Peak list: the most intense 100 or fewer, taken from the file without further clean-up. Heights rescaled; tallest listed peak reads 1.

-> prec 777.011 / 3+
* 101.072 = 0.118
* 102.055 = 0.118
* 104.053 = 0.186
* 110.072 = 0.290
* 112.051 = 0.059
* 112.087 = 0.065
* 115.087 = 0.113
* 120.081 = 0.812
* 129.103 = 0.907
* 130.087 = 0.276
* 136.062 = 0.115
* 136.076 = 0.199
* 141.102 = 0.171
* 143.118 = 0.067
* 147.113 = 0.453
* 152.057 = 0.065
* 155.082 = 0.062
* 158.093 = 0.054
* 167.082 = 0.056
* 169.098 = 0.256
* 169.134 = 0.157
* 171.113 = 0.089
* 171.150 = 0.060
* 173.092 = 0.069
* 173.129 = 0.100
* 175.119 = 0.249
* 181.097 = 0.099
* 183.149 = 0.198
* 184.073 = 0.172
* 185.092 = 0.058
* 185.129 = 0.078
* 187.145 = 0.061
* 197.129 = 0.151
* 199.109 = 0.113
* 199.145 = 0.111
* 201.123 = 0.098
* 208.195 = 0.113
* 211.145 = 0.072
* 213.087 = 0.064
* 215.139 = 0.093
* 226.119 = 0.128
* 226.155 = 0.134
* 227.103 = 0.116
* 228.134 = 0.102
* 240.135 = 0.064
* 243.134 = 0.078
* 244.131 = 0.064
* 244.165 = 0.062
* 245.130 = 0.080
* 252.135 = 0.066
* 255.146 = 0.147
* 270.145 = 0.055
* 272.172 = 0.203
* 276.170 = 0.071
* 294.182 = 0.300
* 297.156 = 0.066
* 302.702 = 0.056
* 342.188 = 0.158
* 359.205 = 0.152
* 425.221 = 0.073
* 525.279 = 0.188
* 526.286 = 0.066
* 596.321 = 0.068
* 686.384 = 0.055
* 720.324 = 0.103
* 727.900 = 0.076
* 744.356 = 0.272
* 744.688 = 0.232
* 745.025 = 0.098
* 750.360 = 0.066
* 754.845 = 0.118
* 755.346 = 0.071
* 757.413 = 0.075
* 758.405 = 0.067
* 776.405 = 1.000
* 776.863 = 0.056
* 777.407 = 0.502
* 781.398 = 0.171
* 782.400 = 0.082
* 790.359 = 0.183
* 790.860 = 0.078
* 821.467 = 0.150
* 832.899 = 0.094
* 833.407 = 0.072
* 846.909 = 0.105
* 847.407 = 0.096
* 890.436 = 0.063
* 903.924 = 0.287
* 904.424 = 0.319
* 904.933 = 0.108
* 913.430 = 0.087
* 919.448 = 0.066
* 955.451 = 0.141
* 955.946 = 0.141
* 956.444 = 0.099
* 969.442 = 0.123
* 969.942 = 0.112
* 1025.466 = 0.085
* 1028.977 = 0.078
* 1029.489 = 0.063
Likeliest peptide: AGGRPGLGDEDREES[+79.9663]ALNMFK (almost certain)
Modifications: phosphorylation on S15
Molecular formula: C93H150N29O37PS
Calculated monoisotopic mass: 2328.0206 Da
Matched intensity: 43%
Cleavages seen: 7 of 20
Protein match: Actin-related protein 2/3 complex subunit (NCU02781, Q7SE13)
Residues: 295-315
Stretches of unproven order: A1-R4, P5-D9, E10-D11, R12-E14, S15-N18
Assigned peaks: 101.072 is a2, 102.055 is immonium E, 104.053 is immonium M, 112.087 is immonium R-NH3, 120.081 is immonium F, 129.103 is y1-H2O, 130.087 is y1-NH3, 147.113 is y1, 158.093 is a3, 228.134 is GLG internal, 276.170 is y2-H2O, 294.182 is y2, 342.188 is b4, 425.221 is y3, 720.324 is b14 2+, 744.356 is parent-H3PO4 3+, 744.688 is parent-H3PO4 3+ M+1, 745.025 is parent-H3PO4 3+ M+2, 754.845 is b15-H3PO4 2+, 755.346 is b15-H3PO4 2+ M+1, 781.398 is b9, 782.400 is b9 M+1, 790.359 is b16-H3PO4 2+, 790.860 is b16-H3PO4 2+ M+1, 846.909 is b17-H3PO4 2+, 847.407 is b17-H3PO4 2+ M+1, 903.924 is b18-H3PO4 2+, 904.424 is b18-H3PO4 2+ M+1, 904.933 is b18-H3PO4 2+ M+2, 969.442 is b19-H3PO4 2+, 969.942 is b19-H3PO4 2+ M+1, 1025.466 is b11

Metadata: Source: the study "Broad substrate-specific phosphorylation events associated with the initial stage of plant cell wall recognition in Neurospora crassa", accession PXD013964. The sample under study is from Neurospora crassa. Experimental condition: strain: FGSC 2489; genotype: wild type; medium: Vogel's salts, pre-grown on 2% sucrose; treatment: glucomannodextrins; dose: 2 mM; time: 2 minute; extract: IMAC phosphopeptide enrichment. Peptides were generated by digestion with trypsin. MS/MS acquired on Q Exactive.